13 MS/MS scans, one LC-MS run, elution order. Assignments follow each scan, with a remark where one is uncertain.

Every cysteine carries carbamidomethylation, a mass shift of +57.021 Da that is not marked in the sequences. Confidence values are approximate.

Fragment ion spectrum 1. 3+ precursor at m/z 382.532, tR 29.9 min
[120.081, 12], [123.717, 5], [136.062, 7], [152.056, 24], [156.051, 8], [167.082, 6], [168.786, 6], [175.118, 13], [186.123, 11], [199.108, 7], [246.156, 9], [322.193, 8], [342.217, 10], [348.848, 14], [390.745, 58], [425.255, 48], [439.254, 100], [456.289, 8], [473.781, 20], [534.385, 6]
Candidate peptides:
* TPS(ph)PARPALR	99%
Modified residues: phosphorylation on S3
Bonds covered: 6 of 9
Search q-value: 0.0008
Assigned peaks:
* 390.745 = y(7)²⁺
* 425.255 = y(8)-H3PO4²⁺
* 473.781 = y(9)-H3PO4²⁺
* 348.848 = y(9)³⁺
* 175.118 = y(1)
* 342.217 = y(6)²⁺
* 456.289 = y(4)
* 199.108 = b(2)

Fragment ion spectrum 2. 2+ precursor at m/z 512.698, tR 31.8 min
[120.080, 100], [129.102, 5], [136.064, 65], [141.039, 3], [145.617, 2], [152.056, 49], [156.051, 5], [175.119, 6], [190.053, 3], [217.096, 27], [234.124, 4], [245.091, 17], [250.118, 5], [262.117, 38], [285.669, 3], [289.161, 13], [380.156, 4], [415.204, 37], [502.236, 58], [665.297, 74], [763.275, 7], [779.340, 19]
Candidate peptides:
* FNYSGS(ph)GGR	85%
* FNYS(ph)GSGGR	10%
The doubt is over which residue is modified.
Modified residues: phosphorylation on S6
Bonds covered: 3 of 8
Assigned peaks (first sequence):
* 120.080 = imm F
* 665.297 = y(7)-H3PO4
* 502.236 = y(6)-H3PO4
* 262.117 = b(2)
* 415.204 = y(5)-H3PO4
* 779.340 = y(8)-H3PO4
* 245.091 = b(2)-NH3
* 289.161 = y(3)
* 763.275 = y(7)
* 175.119 = y(1)
* 234.124 = a(2)

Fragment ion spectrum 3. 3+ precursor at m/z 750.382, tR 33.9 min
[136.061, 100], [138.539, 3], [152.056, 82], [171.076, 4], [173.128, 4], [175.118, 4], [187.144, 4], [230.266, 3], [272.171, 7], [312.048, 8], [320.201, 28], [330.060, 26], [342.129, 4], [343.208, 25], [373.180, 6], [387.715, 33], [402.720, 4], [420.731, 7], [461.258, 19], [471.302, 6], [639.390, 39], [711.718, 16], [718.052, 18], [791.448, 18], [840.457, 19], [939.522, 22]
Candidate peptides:
* ESRPGLVTVTSSQST(ph)PAKAPR	45%
* ESRPGLVTVTSSQS(ph)TPAKAPR	10%
* ESRPGLVTVTSS(ph)QSTPAKAPR	10%
* ESRPGLVTVTS(ph)SQSTPAKAPR	10%
The doubt is over which residue is modified.
Assigned peaks (first sequence):
* 639.390 = y(6)
* 320.201 = y(6)²⁺
* 343.208 = y(3)
* 939.522 = b(9)
* 840.457 = b(8)
* 461.258 = b(9)-H2O²⁺
* 420.731 = b(8)²⁺
* 272.171 = y(2)
* 471.302 = y(4)
* 373.180 = b(3)
* 175.118 = y(1)

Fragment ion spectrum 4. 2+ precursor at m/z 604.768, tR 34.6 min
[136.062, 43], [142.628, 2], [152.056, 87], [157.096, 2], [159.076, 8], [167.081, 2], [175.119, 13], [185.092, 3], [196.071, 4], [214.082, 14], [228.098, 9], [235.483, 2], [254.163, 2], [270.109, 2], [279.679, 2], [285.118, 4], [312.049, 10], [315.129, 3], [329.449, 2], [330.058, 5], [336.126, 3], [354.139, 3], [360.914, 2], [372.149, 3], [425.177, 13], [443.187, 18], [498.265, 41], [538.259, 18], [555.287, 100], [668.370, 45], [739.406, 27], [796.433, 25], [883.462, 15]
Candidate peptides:
* TGS(ph)SGALGPPER	95%
Modified residues: phosphorylation on S3
Bonds covered: 8 of 11
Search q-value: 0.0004
Assigned peaks:
* 555.287 = y(5)
* 668.370 = y(6)
* 498.265 = y(4)
* 739.406 = y(7)
* 796.433 = y(8)
* 538.259 = y(5)-NH3
* 443.187 = b(6)-H3PO4
* 883.462 = y(9)
* 175.119 = y(1)
* 228.098 = b(3)-H3PO4
* 159.076 = b(2)
* 372.149 = b(5)-H3PO4
* 315.129 = b(4)-H3PO4

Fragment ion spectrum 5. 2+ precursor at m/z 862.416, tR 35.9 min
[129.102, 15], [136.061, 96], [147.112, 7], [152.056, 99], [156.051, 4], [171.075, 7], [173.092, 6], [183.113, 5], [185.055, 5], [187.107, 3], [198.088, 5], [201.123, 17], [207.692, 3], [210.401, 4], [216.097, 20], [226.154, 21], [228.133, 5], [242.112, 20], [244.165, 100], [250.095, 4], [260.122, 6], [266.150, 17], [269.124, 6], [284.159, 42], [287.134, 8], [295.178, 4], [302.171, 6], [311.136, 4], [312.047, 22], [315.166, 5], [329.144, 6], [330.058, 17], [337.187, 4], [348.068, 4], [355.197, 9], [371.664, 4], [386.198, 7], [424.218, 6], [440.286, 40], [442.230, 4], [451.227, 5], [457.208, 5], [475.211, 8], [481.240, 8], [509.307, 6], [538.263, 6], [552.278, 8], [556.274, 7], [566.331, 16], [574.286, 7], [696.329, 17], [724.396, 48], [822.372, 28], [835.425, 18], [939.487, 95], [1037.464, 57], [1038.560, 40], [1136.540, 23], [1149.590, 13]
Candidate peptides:
* ISTASQVSQGTGS(ph)PVPK	99%
Modified residues: phosphorylation on S13
Bonds covered: 8 of 16
Assigned peaks:
* 244.165 = y(2)
* 939.487 = y(10)-H3PO4
* 1037.464 = y(10)
* 724.396 = y(8)-H3PO4
* 284.159 = b(3)-H2O
* 1038.560 = y(11)-H3PO4
* 440.286 = y(4)
* 822.372 = y(8)
* 1136.540 = y(11)
* 226.154 = y(2)-H2O
* 242.112 = int STA-H2O
* 216.097 = int SQ
* 201.123 = b(2)
* 566.331 = y(6)-H3PO4
* 129.102 = y(1)-H2O
* 355.197 = b(4)-H2O
* 287.134 = int ASQ
* 147.112 = y(1)
* 173.092 = int TA
* 260.122 = int STA
* 302.171 = b(3)
* 269.124 = int ASQ-H2O
* 509.307 = y(5)-H3PO4
* 315.166 = int SQV
* 228.133 = int QV
* 183.113 = b(2)-H2O
* 198.088 = int SQ-H2O
* 442.230 = b(5)-H2O
* 187.107 = int VS

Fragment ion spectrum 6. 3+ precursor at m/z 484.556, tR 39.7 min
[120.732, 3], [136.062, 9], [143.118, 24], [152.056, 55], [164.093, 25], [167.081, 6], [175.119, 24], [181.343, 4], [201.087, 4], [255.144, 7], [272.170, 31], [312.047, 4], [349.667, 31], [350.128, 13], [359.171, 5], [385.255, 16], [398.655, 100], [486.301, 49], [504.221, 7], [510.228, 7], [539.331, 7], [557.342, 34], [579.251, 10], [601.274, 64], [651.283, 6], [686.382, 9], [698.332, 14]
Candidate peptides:
* GS(ph)PNTASAEATLPR	60%
* GSPNTAS(ph)AEATLPR	20%
* GSPNT(ph)ASAEATLPR	15%
The doubt is over which residue is modified.
Assigned peaks (first sequence):
* 486.301 = y(4)
* 557.342 = y(5)
* 272.170 = y(2)
* 175.119 = y(1)
* 385.255 = y(3)
* 686.382 = y(6)
* 255.144 = y(2)-NH3
* 539.331 = y(5)-H2O
* 510.228 = b(6)-H3PO4

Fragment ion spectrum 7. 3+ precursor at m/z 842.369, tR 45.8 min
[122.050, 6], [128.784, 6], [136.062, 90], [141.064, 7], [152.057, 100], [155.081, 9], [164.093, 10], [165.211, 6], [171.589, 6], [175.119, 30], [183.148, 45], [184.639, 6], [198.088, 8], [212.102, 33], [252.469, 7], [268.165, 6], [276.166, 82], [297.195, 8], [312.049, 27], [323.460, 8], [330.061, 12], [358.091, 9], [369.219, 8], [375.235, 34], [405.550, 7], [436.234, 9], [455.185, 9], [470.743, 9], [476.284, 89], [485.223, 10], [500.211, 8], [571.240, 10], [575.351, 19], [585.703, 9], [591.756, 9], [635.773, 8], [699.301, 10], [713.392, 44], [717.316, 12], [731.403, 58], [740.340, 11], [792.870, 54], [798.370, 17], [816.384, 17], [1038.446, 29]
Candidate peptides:
* ASASGSGAQVGGPISSGSS(ph)ASS(ph)VTVTR	15%
* ASASGSGAQVGGPISSGS(ph)SASS(ph)VTVTR	15%
* ASASGSGAQVGGPISS(ph)GSSASS(ph)VTVTR	10%
* ASASGSGAQVGGPIS(ph)SGSSASS(ph)VTVTR	10%
The doubt is over which residue is modified.
Assigned peaks (first sequence):
* 476.284 = y(4)
* 276.166 = y(2)
* 731.403 = y(7)-H3PO4
* 375.235 = y(3)
* 212.102 = b(3)-H2O
* 175.119 = y(1)
* 575.351 = y(5)
* 798.370 = b(10)-H2O
* 816.384 = b(10)
* 717.316 = b(9)
* 699.301 = b(9)-H2O
* 485.223 = y(9)-H3PO4²⁺
* 155.081 = int GP
* 500.211 = b(7)-H2O
* 141.064 = b(2)-H2O
* 268.165 = int GPI

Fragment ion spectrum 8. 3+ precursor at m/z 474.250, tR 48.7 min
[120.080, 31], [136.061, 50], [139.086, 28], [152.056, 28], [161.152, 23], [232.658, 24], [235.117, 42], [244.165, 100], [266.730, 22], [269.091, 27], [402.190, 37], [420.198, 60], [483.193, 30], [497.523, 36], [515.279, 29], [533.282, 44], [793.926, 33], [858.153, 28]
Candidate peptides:
* HPQGLPLS(ph)PGLPK	90%
Modified residues: phosphorylation on S8
Bonds covered: 4 of 12
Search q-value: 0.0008
Assigned peaks:
* 244.165 = y(2)
* 420.198 = b(4)
* 533.282 = b(5)
* 235.117 = b(2)
* 402.190 = b(4)-H2O
* 515.279 = b(5)-H2O

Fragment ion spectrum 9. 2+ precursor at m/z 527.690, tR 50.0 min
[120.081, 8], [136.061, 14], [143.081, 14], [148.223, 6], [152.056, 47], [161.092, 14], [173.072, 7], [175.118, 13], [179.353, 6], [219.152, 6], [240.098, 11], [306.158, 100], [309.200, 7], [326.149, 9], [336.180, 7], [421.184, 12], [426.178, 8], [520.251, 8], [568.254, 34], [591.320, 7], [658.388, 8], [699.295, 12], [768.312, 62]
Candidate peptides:
* STS(ph)MFDMR	90%
Modified residues: phosphorylation on S3
Bonds covered: 5 of 7
Assigned peaks:
* 306.158 = y(2)
* 768.312 = y(6)-H3PO4
* 568.254 = y(4)
* 161.092 = a(2)
* 175.118 = y(1)
* 699.295 = y(5)
* 421.184 = y(3)
* 120.081 = imm F

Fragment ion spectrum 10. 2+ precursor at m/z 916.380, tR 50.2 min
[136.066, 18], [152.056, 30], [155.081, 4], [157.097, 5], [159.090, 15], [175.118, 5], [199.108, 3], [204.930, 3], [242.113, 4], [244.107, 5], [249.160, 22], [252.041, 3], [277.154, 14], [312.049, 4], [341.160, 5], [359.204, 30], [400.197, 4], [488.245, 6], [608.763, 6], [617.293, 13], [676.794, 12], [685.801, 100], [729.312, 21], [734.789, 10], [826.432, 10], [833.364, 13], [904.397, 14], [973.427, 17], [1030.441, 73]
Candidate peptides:
* YLSPGWGS(ph)ASEEEPSR	99%
Modified residues: phosphorylation on S8
Bonds covered: 8 of 15
Assigned peaks:
* 685.801 = y(13)-H3PO4²⁺
* 1030.441 = y(10)-H3PO4
* 359.204 = y(3)
* 249.160 = a(2)
* 729.312 = y(6)-NH3
* 973.427 = y(9)-H3PO4
* 159.090 = imm W
* 277.154 = b(2)
* 904.397 = y(8)
* 833.364 = y(7)
* 617.293 = y(5)
* 734.789 = y(13)²⁺
* 608.763 = y(11)-H3PO4²⁺
* 488.245 = y(4)
* 341.160 = int PGW
* 244.107 = int GW
* 175.118 = y(1)
* 155.081 = int PG
* 242.113 = int SPG

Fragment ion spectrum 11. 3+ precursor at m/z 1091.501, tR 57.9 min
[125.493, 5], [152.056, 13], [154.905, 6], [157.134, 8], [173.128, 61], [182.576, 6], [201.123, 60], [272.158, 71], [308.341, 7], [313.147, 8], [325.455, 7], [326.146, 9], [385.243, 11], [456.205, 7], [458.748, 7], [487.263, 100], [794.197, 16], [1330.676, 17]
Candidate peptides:
* TVAISDAAQLPHDYCTTPGGTLFSTT(ph)PGGTR	25%
* TVAISDAAQLPHDYCTTPGGTLFS(ph)TTPGGTR	20%
* TVAISDAAQLPHDYCTTPGGTLFST(ph)TPGGTR	5%
* TVAISDAAQLPHDYCTTPGGT(ph)LFSTTPGGTR	5%
The doubt is over which residue is modified.
Assigned peaks (first sequence):
* 487.263 = y(5)
* 272.158 = b(3)
* 173.128 = a(2)
* 201.123 = b(2)
* 1330.676 = y(14)-H3PO4
* 385.243 = b(4)

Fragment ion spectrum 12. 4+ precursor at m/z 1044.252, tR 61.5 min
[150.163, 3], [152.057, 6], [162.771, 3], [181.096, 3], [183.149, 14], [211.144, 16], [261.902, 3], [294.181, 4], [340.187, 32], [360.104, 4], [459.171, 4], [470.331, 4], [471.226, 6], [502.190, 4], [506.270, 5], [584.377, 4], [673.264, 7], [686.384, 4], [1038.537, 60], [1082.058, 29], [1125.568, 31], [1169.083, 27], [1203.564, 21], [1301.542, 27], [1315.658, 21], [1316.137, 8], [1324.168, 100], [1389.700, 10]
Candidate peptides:
* SSS(ph)PTSSLTQPIEMPTLSSSPTEERPTVGPGQQDNPLLK	20%
* SSSPTSSLTQPIEMPT(ph)LSSSPTEERPTVGPGQQDNPLLK	10%
* SSSPTSS(ph)LTQPIEMPTLSSSPTEERPTVGPGQQDNPLLK	5%
* SSSPTS(ph)SLTQPIEMPTLSSSPTEERPTVGPGQQDNPLLK	5%
The doubt is over which residue is modified.
Assigned peaks (first sequence):
* 1038.537 = y(19)²⁺
* 340.187 = int PIE
* 1125.568 = y(21)²⁺
* 1082.058 = y(20)²⁺
* 1169.083 = y(22)²⁺
* 1315.658 = y(25)-H2O²⁺
* 471.226 = int PIEM
* 584.377 = y(5)
* 470.331 = y(4)

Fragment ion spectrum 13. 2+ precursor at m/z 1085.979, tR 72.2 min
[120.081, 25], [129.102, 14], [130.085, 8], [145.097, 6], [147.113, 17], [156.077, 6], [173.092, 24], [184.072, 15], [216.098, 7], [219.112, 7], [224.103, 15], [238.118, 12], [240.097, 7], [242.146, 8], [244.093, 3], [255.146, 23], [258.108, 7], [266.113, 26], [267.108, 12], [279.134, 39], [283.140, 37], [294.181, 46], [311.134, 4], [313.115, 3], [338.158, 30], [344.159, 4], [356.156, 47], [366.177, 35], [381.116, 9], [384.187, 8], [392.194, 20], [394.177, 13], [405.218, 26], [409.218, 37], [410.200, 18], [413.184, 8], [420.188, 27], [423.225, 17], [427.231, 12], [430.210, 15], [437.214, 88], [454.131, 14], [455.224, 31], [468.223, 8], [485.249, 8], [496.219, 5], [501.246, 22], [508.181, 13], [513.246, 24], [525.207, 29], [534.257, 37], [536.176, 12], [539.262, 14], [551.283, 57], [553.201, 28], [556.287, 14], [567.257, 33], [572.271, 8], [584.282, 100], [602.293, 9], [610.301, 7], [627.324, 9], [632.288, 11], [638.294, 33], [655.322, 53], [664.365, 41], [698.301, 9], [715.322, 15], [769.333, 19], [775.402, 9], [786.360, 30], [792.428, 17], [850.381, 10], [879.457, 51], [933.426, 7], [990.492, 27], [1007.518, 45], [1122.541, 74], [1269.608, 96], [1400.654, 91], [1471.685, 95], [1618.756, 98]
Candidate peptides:
* ATS(ph)NVFAMFDQSQIQEFK	90%
* AT(ph)SNVFAMFDQSQIQEFK	5%
The doubt is over which residue is modified.
Modified residues: phosphorylation on S3
Bonds covered: 15 of 17
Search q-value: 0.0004
Assigned peaks (first sequence):
* 1618.756 = y(13)
* 1269.608 = y(10)
* 1471.685 = y(12)
* 1400.654 = y(11)
* 1122.541 = y(9)
* 551.283 = y(4)
* 879.457 = y(7)
* 356.156 = b(4)-H3PO4
* 294.181 = y(2)
* 1007.518 = y(8)
* 664.365 = y(5)
* 534.257 = y(4)-NH3
* 455.224 = b(5)-H3PO4
* 525.207 = a(5)
* 553.201 = b(5)
* 990.492 = y(8)-NH3
* 405.218 = y(3)-H2O
* 120.081 = imm F
* 173.092 = b(2)
* 792.428 = y(6)
* 147.113 = y(1)
* 423.225 = y(3)
* 454.131 = b(4)
* 129.102 = y(1)-H2O
* 536.176 = b(5)-NH3
* 775.402 = y(6)-NH3
* 381.116 = int S(ph)NV
* 602.293 = b(6)-H3PO4
* 130.085 = y(1)-NH3
* 258.108 = int QE
* 216.098 = int QS
* 240.097 = int QE-H2O
* 219.112 = int FA
* 145.097 = a(2)
* 344.159 = int QSQ
* 244.093 = int DQ

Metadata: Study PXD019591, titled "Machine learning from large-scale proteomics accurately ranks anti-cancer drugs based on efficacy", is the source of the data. The sample is from Homo sapiens. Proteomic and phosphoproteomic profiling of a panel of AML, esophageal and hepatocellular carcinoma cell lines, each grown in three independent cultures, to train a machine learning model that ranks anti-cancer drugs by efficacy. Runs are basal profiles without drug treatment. Sample conditions: material: cancer cell line. The peptides result from digestion with trypsin. Spectra from Q Exactive Plus.